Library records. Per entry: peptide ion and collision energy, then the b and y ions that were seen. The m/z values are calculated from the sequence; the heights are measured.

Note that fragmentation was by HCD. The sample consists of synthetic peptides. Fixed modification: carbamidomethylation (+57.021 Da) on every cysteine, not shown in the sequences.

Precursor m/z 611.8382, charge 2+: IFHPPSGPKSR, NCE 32
175.119 3 y1
261.160 1 b2
364.706 5 y7^2+
398.219 52 b3
413.233 48 y8^2+
481.762 25 y9^2+
487.299 1 y4
495.271 1 b4
544.320 1 y5
555.296 3 y10^2+
631.352 3 y6
728.405 19 y7
825.458 100 y8
962.517 4 y9

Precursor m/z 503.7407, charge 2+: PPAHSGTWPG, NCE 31
173.092 100 y2
266.150 1 b3
324.659 2 b7^2+
359.171 3 y3
403.209 7 b4
417.698 4 b8^2+
490.241 3 b5
547.262 2 b6
604.273 2 y6
648.310 14 b7
834.389 32 b8
909.421 1 y9

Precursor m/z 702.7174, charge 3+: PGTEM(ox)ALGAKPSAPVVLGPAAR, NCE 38
155.081 61 b2
175.119 91 y1
256.129 49 b3
385.172 20 b4
414.246 17 y4
471.267 66 y5
532.207 11 b5
584.352 52 y6
603.244 15 b6
683.420 57 y7
716.328 14 b7
782.488 18 y8
844.387 13 b9
879.541 100 y9
950.578 17 y10
1134.663 67 y12

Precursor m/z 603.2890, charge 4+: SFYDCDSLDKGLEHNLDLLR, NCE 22
175.119 1 y1
235.108 15 b2
398.171 1 b3
401.287 1 y3
436.586 1 y11^3+
440.754 1 y7^2+
474.928 1 y12^3+
513.198 1 b4
516.314 1 y4
541.634 1 y14^3+
579.976 1 y15^3+
590.328 1 y10^2+
629.398 1 y5
633.319 5 y16^3+
654.375 1 y11^2+
671.662 17 y17^3+
726.016 100 y18^3+
743.441 1 y6
768.431 1 y13^2+
775.039 1 y19^3+
811.947 1 y14^2+
869.460 1 y15^2+
949.475 1 y16^2+

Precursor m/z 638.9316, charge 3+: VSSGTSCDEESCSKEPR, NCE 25
187.108 26 b2
272.172 13 y2
432.206 6 y7^2+
432.209 6 b5
496.727 3 y8^2+
618.762 3 y10^2+
698.777 10 y11^2+
742.293 24 y12^2+
792.817 13 y13^2+
821.328 32 y14^2+
822.312 9 b15^2+
864.844 100 y15^2+
908.360 59 y16^2+

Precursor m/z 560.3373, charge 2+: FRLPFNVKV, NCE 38
118.086 2 y1
246.181 25 y2
257.660 4 b4^2+
304.177 14 b2
345.250 5 y3
388.216 3 b6^2+
417.261 22 b3
514.314 2 b4
661.382 31 b5
775.425 100 b6
874.493 16 b7
1002.588 3 b8

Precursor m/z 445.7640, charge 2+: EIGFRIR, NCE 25
175.119 23 y1
243.134 25 b2
288.203 5 y2
296.190 1 y4^2+
324.701 12 y5^2+
381.243 100 y6^2+
603.325 10 b5
648.394 20 y5
716.409 13 b6
761.478 5 y6

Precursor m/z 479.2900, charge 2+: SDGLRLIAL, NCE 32
132.102 100 y1
203.066 37 b2
203.139 68 y2
260.088 12 b3
265.140 3 b5^2+
321.682 9 b6^2+
529.273 42 b5
585.408 20 y5
642.357 77 b6
698.492 9 y6
755.441 73 b7
826.478 79 b8
870.541 14 y8

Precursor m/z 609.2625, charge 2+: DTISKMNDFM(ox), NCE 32
166.053 100 y1
217.082 29 b2
313.122 24 y2
330.166 5 b3
417.198 8 b4
428.149 3 y3
542.192 5 y4
545.293 3 b5
673.232 4 y5
676.333 8 b6
790.376 6 b7
801.327 13 y6
888.359 64 y7
905.403 26 b8
1001.443 22 y8
1052.472 5 b9

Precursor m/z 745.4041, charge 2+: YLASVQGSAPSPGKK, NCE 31
147.113 10 y1
275.208 3 y2
277.155 83 b2
332.229 3 y3
348.192 29 b3
429.282 55 y4
435.224 20 b4
478.762 11 y10^2+
528.296 8 y11^2+
534.292 7 b5
571.812 20 y12^2+
607.330 44 y13^2+
613.367 62 y6
662.351 4 b6
663.872 16 y14^2+
684.404 23 y7
719.372 3 b7
771.436 25 y8
828.457 100 y9
877.441 4 b9
956.516 85 y10
1055.584 39 y11
1142.616 48 y12
1213.654 62 y13

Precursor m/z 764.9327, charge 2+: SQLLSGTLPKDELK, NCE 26
147.113 11 y1
216.098 80 b2
260.197 21 y2
329.182 98 b3
389.239 7 y3
442.266 20 b4
504.266 6 y4
529.298 11 b5
544.303 7 y10^2+
586.320 1 b6
600.845 17 y11^2+
635.338 1 b12^2+
657.387 45 y12^2+
687.367 6 b7
721.417 4 y13^2+
729.414 59 y6
800.451 6 b8
842.498 11 y7
943.546 11 y8
1000.567 52 y9
1087.599 100 y10
1140.626 7 b11
1200.683 44 y11
1269.668 14 b12
1313.767 20 y12
1382.753 6 b13

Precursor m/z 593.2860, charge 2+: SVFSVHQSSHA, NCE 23
187.108 18 b2
227.114 7 y2
314.146 3 y3
333.651 2 y6^2+
334.176 9 b3
383.186 1 y7^2+
401.178 8 y4
421.208 5 b4
426.702 12 y8^2+
500.236 100 y9^2+
520.277 3 b5
529.237 11 y5
548.762 34 b10^2+
549.770 5 y10^2+
657.336 9 b6
666.295 39 y6
765.364 9 y7
785.394 5 b7
852.396 19 y8
872.426 3 b8
959.458 6 b9
999.464 24 y9

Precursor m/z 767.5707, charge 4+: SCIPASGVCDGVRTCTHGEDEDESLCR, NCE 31
175.119 5 y1
248.070 100 b2
335.150 1 y2
361.154 13 b3
448.234 1 y3
458.207 1 b4
535.266 5 y4
616.276 1 b6
664.308 9 y5
673.297 3 b7
673.768 4 y11^2+
674.286 5 y17^3+
682.293 1 b19^3+
724.291 1 y12^2+
730.835 1 b14^2+
765.972 1 y19^3+
779.335 5 y6
798.995 1 y20^3+
818.002 5 y21^3+
847.013 17 y22^3+
870.692 10 y23^3+
874.016 1 b24^3+
903.043 69 y24^3+
908.378 6 y7
932.881 2 y15^2+
940.738 4 y25^3+
982.415 1 y16^2+
1010.926 11 y17^2+
1023.405 5 y8
1068.439 3 y18^2+
1148.455 8 y19^2+
1152.447 2 y9
1197.989 2 y20^2+
1209.469 7 y10
1226.500 4 y21^2+
1270.016 10 y22^2+
1305.534 6 y23^2+
1346.528 1 y11